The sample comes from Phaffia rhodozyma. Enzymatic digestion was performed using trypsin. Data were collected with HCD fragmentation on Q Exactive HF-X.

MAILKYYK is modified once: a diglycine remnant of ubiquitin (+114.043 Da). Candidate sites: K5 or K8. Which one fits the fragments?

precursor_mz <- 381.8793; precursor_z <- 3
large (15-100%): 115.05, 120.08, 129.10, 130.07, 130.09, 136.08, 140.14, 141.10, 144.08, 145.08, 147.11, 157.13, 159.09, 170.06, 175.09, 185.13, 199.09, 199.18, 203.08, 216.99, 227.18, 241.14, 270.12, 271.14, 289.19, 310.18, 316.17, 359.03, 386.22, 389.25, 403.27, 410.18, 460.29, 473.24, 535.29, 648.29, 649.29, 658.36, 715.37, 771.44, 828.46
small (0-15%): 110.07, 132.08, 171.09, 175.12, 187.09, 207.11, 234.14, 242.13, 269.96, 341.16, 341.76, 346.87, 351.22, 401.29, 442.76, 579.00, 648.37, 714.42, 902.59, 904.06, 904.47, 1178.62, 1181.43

y1 at 147.11, y2 at 310.18 and y3 at 473.24 will fit K5 but will not fit K8. Assigned site K5: MAILK(gg)YYK.

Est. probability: 0.99
Marked peaks: y1-H2O 129.10 | y1-NH3 130.09 | imm(Y) 136.08 | y1 147.11 | a2 175.09 | b2 203.08 | y2 310.18 | b3 316.17 | y3 473.24 | y4 715.37 | y5 828.46